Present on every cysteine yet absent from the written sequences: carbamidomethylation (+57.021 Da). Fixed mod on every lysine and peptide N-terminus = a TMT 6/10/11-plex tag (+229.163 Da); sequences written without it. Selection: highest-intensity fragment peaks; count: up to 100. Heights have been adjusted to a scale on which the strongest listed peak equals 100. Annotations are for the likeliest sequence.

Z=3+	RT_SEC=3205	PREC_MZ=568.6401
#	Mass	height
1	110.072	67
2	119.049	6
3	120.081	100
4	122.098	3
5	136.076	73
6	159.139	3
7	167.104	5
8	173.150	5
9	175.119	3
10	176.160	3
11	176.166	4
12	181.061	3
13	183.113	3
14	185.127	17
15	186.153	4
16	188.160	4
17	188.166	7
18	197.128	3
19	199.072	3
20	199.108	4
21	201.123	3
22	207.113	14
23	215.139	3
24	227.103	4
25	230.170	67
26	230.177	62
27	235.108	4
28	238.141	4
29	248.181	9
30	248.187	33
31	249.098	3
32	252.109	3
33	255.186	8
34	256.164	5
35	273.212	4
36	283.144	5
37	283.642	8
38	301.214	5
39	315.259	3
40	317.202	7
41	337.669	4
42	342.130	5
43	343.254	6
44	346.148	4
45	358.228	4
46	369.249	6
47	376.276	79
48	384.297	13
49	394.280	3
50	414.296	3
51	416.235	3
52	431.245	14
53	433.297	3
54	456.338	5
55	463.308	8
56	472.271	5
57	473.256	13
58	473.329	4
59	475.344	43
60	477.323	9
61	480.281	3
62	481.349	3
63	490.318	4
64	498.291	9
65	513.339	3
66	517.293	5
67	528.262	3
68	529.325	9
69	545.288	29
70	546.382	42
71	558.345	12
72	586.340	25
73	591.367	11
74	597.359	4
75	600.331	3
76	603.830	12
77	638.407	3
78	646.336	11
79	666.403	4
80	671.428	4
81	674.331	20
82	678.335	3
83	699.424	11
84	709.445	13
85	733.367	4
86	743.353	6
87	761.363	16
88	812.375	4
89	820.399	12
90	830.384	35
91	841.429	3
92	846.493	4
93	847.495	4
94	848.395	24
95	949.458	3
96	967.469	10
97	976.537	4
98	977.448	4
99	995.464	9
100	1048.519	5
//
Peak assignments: {"120.081": "Imm-F", "136.076": "Imm-Y", "207.113": "internal SF-CO", "230.170": "cleaved tag", "235.108": "internal SF", "317.202": "b1", "376.276": "y1", "431.245": "b2", "472.271": "y6^2+", "475.344": "y2", "517.293": "a3", "528.262": "b3-NH3", "545.288": "b3", "546.382": "y3", "646.336": "a4", "674.331": "b4", "709.445": "y4", "733.367": "a5", "743.353": "b5-H2O", "761.363": "b5", "820.399": "a6", "830.384": "b6-H2O", "848.395": "b6", "967.469": "a7", "977.448": "b7-H2O", "995.464": "b7"}
Likeliest peptide: SNNESSFYAVK (99%)
PTMs: only the fixed ones
Formula: C70[13C]8H120N16[15N]2O24
Calculated mass: 1702.8932 Da
Precursor mass error: +3.1 ppm
Bond coverage: 10 of 10
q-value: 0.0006
Taxon: Homo sapiens
Measured neutral mass: 1702.898 Da

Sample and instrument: Organism of origin: Homo sapiens. The digesting enzyme was trypsin. Precursors were fragmented using HCD; instrument: Q Exactive HF.